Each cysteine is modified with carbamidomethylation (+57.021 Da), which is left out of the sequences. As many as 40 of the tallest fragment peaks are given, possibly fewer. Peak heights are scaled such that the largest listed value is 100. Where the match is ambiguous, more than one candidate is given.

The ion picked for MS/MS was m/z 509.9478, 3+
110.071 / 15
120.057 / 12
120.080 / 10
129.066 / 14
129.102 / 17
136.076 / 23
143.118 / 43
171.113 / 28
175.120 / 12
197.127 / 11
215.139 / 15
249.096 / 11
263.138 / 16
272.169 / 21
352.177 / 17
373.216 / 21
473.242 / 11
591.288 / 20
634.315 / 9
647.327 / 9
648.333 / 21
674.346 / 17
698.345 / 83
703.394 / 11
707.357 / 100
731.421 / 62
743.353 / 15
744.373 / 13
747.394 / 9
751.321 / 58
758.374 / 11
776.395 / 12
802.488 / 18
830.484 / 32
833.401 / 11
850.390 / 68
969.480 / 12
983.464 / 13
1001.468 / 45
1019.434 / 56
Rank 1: KRPSYVVPTSLSHG [uncertain]
Identified fragments: immonium H 110.071; immonium Y 136.076; y7 698.345; b6 731.421; a7 802.488; b7 830.484

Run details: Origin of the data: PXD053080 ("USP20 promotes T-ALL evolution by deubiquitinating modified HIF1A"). organism=Homo sapiens. Conditions of this sample: material: cell lysate immunoprecipitate; genotype: USP20-Flag overexpression; treatment: anti-Flag (USP20-Flag) pull-down. Protein digestion was performed with trypsin. Mass spectrometer used: Orbitrap Exploris 480. The software merged each recognised isotope cluster into one peak at charge 1.